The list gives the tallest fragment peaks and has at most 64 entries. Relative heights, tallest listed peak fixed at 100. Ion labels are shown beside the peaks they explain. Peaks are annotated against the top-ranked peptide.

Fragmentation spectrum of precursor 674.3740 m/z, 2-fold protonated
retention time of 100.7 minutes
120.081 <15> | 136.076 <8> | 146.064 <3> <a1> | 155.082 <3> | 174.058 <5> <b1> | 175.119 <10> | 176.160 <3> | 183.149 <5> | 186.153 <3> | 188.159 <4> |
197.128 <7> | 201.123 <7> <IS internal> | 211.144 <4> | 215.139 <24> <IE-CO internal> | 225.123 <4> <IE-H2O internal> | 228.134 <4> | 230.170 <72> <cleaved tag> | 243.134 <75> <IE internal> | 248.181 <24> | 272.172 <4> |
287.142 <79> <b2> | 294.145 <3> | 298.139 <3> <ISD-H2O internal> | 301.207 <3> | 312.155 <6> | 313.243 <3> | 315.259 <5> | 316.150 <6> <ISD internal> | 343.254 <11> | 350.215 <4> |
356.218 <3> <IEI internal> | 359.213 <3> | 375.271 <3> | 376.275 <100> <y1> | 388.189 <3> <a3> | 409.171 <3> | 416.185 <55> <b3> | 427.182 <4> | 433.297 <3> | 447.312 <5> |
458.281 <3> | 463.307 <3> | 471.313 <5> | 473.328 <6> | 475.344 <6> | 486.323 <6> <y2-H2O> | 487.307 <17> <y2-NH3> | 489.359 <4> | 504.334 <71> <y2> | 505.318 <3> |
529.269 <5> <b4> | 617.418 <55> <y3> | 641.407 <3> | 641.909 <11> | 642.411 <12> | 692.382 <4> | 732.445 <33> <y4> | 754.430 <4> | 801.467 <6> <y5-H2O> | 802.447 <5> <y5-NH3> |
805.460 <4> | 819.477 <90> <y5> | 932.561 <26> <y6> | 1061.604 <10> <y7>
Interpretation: [+42.0106]-MIEISDLQK[+229.1629]
ID confidence: 0.99
Modifications: acetylation on the N-terminus and a TMT 6/10/11-plex tag on K9
Calculated mass: 1346.7318 Da
Bond coverage: 8 of 8
Observed mass: 1346.733 Da
Order not fixed by the main ion series: none

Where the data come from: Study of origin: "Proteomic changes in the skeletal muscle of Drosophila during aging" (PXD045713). In terms of species, the sample is from Drosophila melanogaster. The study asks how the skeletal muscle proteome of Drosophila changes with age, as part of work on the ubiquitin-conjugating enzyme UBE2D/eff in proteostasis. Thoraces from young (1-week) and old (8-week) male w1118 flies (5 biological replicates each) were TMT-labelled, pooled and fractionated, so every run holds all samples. The sample: run type: fraction series; strain: w1118; material: thorax (skeletal muscle), male; mixed conditions: age 1 week and 8 weeks; fraction: 13. Digest: trypsin. Acquisition details: instrument Orbitrap Fusion, fragmentation HCD.